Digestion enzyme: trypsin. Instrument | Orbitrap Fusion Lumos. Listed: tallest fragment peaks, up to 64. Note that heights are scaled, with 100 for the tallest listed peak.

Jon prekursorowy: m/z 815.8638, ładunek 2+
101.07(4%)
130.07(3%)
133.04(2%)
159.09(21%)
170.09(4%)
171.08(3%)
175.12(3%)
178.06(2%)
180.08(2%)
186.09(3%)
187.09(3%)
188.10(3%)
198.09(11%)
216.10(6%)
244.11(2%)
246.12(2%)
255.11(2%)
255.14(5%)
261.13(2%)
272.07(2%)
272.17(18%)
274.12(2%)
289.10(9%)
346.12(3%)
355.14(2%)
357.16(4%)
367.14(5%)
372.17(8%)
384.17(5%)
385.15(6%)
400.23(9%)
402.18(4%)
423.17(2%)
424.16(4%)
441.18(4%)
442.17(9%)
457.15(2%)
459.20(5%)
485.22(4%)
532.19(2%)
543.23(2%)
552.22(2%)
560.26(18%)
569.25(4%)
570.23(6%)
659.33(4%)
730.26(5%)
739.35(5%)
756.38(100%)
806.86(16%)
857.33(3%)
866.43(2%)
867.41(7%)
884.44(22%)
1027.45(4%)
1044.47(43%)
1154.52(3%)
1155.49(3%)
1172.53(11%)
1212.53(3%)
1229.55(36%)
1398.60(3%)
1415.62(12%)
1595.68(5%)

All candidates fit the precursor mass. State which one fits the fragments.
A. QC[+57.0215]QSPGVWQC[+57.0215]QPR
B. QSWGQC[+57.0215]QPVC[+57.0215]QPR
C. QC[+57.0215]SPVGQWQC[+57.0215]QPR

Option B, QSWGQC[+57.0215]QPVC[+57.0215]QPR.

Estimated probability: 99%
Marked peaks: 175.12 = y1; 272.17 = y2; 400.23 = y3; 560.26 = y4; 659.33 = y5; 756.38 = y6; 884.44 = y7; 1044.47 = y8; 1172.53 = y9; 1229.55 = y10; 1415.62 = y11; 216.10 = b2; 402.18 = b3; 459.20 = b4; 255.14 = y2-NH3; 543.23 = y4-NH3; 739.35 = y6-NH3; 867.41 = y7-NH3; 1027.45 = y8-NH3; 1212.53 = y10-NH3; 1398.60 = y11-NH3; 198.09 = b2-H2O; 384.17 = b3-H2O; 385.15 = b3-NH3; 441.18 = b4-H2O; 442.17 = b4-NH3; 569.25 = b5-H2O; 570.23 = b5-NH3; 730.26 = b6-NH3; 857.33 = b7-H2O; 101.07 = a1; 188.10 = a2; 806.86 = p-H2O++; 186.09 = int GQ; 244.11 = int WG; 246.12 = int SW-CO; 274.12 = int SW; 289.10 = int QC[+57.0215]; 346.12 = int GQC[+57.0215]; 372.17 = int WGQ; 485.22 = int C[+57.0215]QPV; 532.19 = int WGQC[+57.0215]; 133.04 = imm. C(cam); 159.09 = imm. W